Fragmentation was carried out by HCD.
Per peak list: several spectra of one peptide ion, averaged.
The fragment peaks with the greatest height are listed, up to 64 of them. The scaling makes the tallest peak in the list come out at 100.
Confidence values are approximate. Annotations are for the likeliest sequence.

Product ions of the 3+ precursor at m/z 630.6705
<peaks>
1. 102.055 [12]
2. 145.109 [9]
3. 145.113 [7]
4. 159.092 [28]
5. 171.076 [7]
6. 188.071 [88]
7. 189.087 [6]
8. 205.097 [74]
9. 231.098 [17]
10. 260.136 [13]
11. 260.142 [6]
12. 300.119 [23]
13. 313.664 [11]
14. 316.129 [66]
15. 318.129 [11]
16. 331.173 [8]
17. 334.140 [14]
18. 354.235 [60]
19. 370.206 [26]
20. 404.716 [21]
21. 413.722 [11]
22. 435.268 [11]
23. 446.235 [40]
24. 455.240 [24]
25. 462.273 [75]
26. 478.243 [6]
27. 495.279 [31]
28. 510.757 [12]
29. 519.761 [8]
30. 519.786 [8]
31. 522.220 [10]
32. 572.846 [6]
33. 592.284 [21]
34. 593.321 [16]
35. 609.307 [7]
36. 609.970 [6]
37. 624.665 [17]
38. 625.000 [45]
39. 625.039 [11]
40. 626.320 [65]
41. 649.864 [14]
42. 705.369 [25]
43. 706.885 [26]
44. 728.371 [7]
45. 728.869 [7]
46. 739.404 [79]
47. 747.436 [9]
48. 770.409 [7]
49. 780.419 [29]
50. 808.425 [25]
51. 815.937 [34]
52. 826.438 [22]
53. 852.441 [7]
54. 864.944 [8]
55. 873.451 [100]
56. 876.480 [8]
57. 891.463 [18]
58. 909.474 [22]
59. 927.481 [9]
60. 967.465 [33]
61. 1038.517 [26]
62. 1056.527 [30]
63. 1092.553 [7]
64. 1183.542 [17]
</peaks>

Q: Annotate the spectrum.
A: y3 +SGK(itraq4) = 435.268 | y4^2+ +K(itraq4) = 354.235 | y6^2+ +TD = 462.273 | y7^2+ +D = 519.786 | y8^2+ +F = 593.321 | y9^2+ +L = 649.864 | y10^2+ +N = 706.885 | y11^2+ +F = 780.419 | y12^2+ +A = 815.937 | b1 +(itraq4)-D = 260.136 | b2 +A = 331.173 | b3 +F = 478.243 | b4 +N = 592.284 | b5 +L = 705.369 | b6 +F = 852.441 | b7 +D = 967.465 | b9 +TD = 1183.542 | b10^2+ +K(itraq4) = 728.371 | parent-H2O^3+ = 624.665 | parent-NH3^3+ = 625.000 | internal AFNL = 446.235 | tag ion = 145.109 | b10^2+ 13C = 728.869

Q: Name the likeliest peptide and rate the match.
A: (itraq4)-DAFNLFDTDK(itraq4)SGK(itraq4) (confidence 0.99)

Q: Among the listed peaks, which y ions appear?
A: y3, y4, y6, y7, y8, y9, y10, y11 and y12.

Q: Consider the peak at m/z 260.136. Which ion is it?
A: Assignment for m/z 260.136: b1, i.e. the first residue (D), charge 1+.

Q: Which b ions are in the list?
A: b1, b2, b3, b4, b5, b6, b7, b9 and b10.